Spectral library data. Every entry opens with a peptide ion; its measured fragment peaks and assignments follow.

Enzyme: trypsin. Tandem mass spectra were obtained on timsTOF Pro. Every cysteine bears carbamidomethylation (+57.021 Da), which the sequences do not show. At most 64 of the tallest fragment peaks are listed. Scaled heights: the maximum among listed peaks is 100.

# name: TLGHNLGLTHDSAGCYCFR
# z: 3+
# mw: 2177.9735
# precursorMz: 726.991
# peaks
324.477, int 31 / 427.143, int 27 / 462.522, int 39 / 482.213, int 33 (y3) / 522.258, int 32 / 523.279, int 26 / 562.775, int 24 / 580.790, int 98 / 590.223, int 33 / 611.600, int 38
620.298, int 26 / 630.598, int 31 / 633.598, int 39 / 635.643, int 28 / 636.602, int 100 (y16+++) / 636.750, int 25 (y10++) / 637.281, int 29 / 637.745, int 34 / 644.162, int 25 / 650.814, int 37 (b13-NH3++)
655.617, int 32 (y17+++) / 656.297, int 80 / 664.580, int 28 / 671.631, int 25 / 675.659, int 32 / 678.344, int 41 / 681.139, int 31 / 689.277, int 40 / 692.648, int 31 / 693.312, int 27 (y18+++)
693.359, int 35 (b7) / 694.287, int 26 / 704.678, int 29 / 705.101, int 40 / 708.260, int 28 / 715.112, int 32 / 721.650, int 91 / 729.241, int 33 / 729.758, int 38 / 732.704, int 30
735.219, int 25 / 737.344, int 26 / 772.310, int 28 (y13++) / 807.076, int 25 / 829.360, int 28 / 851.329, int 31 / 862.316, int 33 (y6) / 885.873, int 57 (y15++) / 886.865, int 33 / 902.343, int 27
908.482, int 42 / 916.389, int 30 / 920.348, int 26 / 933.365, int 56 (y7) / 934.342, int 27 / 954.899, int 27 / 982.915, int 90 (y17++) / 984.414, int 25 / 1012.945, int 29 / 1020.361, int 32
1020.386, int 39 (y8) / 1025.182, int 26 / 1135.413, int 50 (y9) / 1168.483, int 31
$$$$
Reliability: almost certain